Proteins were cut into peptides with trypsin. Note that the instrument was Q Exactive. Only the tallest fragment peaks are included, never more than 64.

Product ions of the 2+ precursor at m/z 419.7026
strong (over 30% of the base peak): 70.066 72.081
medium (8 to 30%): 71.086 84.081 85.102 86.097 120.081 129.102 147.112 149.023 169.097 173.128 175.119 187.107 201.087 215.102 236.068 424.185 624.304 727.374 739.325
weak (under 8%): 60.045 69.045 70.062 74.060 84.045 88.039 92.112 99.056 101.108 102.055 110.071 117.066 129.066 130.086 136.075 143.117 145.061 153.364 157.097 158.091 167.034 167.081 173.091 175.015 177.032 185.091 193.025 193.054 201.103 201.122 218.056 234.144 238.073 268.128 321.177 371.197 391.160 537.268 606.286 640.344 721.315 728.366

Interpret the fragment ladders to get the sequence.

The precursor sits at m/z 419.7026 with charge 2+, so the neutral mass is 837.391 Da.

y ladder, starting at 19.018 for water plus a proton, read from the C-terminus:
y1 147.112: +128.094 = K
y2 234.144: +87.032 = S
y3 321.177: +87.033 = S
y4 424.185: +103.008 = C
y5 537.268: +113.083 = L/I
y6 624.304: +87.036 = S
y7 739.325: +115.021 = D
How far from the last y ion to MH+? 99.07 = V

The assignment is VDSLCSSK, and calculation gives its mass as 837.390 Da. The mass differences alone cannot distinguish L from I.

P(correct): 0.99
Ions assigned: 60.045 -> Imm-S, 72.081 -> Imm-V, 84.081 -> Imm-K-NH3, 86.097 -> Imm-L/I, 88.039 -> Imm-D, 101.108 -> Imm-K, 129.102 -> y1-H2O, 130.086 -> y1-NH3, 147.112 -> y1, 173.128 -> SL-CO internal, 187.107 -> a2, 201.122 -> SL internal, 215.102 -> b2, 234.144 -> y2, 321.177 -> y3, 424.185 -> y4, 537.268 -> y5, 606.286 -> y6-H2O, 624.304 -> y6, 721.315 -> y7-H2O, 739.325 -> y7